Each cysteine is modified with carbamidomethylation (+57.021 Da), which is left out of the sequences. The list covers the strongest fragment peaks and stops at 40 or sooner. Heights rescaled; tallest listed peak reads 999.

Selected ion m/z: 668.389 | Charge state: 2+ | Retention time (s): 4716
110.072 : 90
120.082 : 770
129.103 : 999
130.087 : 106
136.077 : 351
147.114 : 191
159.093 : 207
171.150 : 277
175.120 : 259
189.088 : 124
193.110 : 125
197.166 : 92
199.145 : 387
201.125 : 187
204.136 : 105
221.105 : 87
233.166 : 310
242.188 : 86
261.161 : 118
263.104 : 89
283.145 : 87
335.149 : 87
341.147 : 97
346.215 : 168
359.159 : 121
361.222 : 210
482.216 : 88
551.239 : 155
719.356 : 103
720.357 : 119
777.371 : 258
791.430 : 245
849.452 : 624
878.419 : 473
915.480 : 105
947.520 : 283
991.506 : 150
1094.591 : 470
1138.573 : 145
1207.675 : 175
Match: KLFGVTTLDSVR
Estimated confidence: 99%
Also possible: none found
Modifications: none
Elemental formula: C60H102N16O18
Bonds covered: 6 of 11
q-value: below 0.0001
Taxon: Candida albicans
Neutral mass: 1334.763 Da
Fragment matches:
120.082,imm(F)
175.120,y1
242.188,b2
361.222,y3
791.430,y7
947.520,y9
1094.591,y10
1207.675,y11
Further peaks fit a co-eluting peptide: VVFITGGAGSICR (2+), giving b2 199.145, y2 335.149, b3 346.215, y8 777.371, y9 878.419, y10 991.506, y11 1138.573

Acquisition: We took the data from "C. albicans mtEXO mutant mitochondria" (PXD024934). Source organism: Candida albicans. Proteins were subjected to digestion with trypsin. Instrument: LTQ Orbitrap Elite; fragmentation: HCD.